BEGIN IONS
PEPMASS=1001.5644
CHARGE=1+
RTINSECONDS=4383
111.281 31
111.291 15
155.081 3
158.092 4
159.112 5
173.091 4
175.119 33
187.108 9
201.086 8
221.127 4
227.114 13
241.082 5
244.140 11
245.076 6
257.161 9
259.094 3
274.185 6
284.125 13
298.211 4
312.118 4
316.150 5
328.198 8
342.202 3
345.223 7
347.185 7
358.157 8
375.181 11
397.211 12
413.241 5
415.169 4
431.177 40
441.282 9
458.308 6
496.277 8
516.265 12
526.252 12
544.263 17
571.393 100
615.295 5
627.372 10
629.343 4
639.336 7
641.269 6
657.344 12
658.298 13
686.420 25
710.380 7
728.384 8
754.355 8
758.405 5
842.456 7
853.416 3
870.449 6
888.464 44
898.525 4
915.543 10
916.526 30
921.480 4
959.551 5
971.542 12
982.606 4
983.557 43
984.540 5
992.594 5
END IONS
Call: SVEDILAVR
Confidence in the match: 0.99
Calculated monoisotopic mass: 1000.5553 Da
Matched intensity: 51%
Bond coverage: 7 of 8
Species: Homo sapiens
Neutral mass: 1000.557 Da
Order taken from the database: S1-V2
Annotated peaks: 571.393 -> y5; 983.557 -> precursor-H2O; 431.177 -> b4; 175.119 -> y1; 686.420 -> y6; 544.263 -> b5; 526.252 -> b5-H2O; 657.344 -> b6; 516.265 -> a5; 187.108 -> b2; 441.282 -> y4-NH3; 728.384 -> b7; 710.380 -> b7-H2O; 639.336 -> b6-H2O; 345.223 -> y3; 245.076 -> int(ED); 274.185 -> y2; 458.308 -> y4; 316.150 -> b3; 984.540 -> precursor-NH3; 413.241 -> int(DILA); 159.112 -> a2; 298.211 -> int(ILA); 342.202 -> int(DIL)

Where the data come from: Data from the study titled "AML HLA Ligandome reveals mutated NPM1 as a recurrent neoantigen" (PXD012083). Origin (species): Homo sapiens. The sample: clinical group: acute myeloid leukemia; extract: HLA-bound peptides (immunoprecipitation). These peptides were analyzed without prior protease digestion. Tandem mass spectra were obtained by HCD.